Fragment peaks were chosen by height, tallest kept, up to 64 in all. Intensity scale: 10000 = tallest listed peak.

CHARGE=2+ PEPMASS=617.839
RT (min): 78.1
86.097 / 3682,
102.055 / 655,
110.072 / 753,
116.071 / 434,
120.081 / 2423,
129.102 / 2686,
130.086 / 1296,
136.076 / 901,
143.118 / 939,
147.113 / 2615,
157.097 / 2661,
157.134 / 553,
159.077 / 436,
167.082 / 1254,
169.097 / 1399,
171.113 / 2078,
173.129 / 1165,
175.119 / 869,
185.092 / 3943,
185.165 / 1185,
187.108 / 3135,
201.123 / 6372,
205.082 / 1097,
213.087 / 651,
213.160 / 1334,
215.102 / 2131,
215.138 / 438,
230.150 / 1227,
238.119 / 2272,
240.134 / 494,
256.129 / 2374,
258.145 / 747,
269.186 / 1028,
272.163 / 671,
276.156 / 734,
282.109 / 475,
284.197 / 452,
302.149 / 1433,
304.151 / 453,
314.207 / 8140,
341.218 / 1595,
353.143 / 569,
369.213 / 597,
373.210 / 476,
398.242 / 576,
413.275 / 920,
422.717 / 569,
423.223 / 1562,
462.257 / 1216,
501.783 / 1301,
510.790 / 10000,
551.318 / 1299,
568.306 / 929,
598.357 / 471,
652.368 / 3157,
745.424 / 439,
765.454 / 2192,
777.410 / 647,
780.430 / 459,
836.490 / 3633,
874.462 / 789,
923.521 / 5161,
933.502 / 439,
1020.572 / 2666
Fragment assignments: 147.113 is y1, 276.156 is y2, 423.223 is y3, 551.318 is y4, 652.368 is y5, 765.454 is y6, 836.490 is y7, 923.521 is y8, 462.257 is y8^2, 1020.572 is y9, 510.790 is y9^2, 568.306 is y10^2, 215.102 is b2, 129.102 is y1-H2O, 130.086 is y1-NH3, 258.145 is y2-H2O, 501.783 is y9-H2O^2, 187.108 is a2, 157.097 is internal-PS-CO, 159.077 is internal-SA, 167.082 is internal-PS-H2O, 185.092 is internal-PS, 213.087 is internal-DP, 215.138 is internal-IT, 230.150 is internal-TK, 238.119 is internal-PSA-H2O, 256.129 is internal-PSA, 272.163 is internal-SAI, 369.213 is internal-PSAI, 373.210 is internal-SAIT, 598.357 is internal-PSAITK, 86.097 is immonium L/I, 102.055 is immonium E, 120.081 is immonium F
Candidate: VDPSAITKFEK [very strong, 99%]
Chemical formula: C56H91N13O18; Theoretical neutral mass: 1233.6605 Da; Share of listed intensity explained: 65%; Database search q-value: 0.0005; Source protein: ATP synthase subunit alpha, mitochondrial (atp-1, Q9XXK1); Protein positions: 484-494; Observed mass: 1233.663 Da; Order taken from the database: none

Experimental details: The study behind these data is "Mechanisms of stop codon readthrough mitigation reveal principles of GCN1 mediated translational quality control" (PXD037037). Organisms in this study: Caenorhabditis elegans and Homo sapiens. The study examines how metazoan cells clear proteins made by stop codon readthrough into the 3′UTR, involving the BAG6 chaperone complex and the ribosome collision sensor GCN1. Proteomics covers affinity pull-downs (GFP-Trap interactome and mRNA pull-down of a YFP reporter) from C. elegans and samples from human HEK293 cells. The proteins underwent trypsin digestion. Setup: Q Exactive HF, HCD.